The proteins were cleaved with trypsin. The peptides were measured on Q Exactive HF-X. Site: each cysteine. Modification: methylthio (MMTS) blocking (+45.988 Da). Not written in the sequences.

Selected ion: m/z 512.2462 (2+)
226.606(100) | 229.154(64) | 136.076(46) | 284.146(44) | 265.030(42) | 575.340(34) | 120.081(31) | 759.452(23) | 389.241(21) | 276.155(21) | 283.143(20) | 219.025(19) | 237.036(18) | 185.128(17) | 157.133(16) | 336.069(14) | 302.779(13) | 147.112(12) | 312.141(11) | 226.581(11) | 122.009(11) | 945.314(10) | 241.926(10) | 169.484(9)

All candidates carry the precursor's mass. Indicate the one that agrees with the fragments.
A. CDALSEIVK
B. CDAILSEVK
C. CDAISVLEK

Result: C, CDAISVLEK. Matched b and y ions per candidate: 5 for A, 5 for B and 7 for C.

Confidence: very strong
Fragment assignments: 122.009: a1, 147.112: y1, 237.036: a2, 265.030: b2, 276.155: y2, 336.069: b3, 389.241: y3, 575.340: y5, 759.452: y7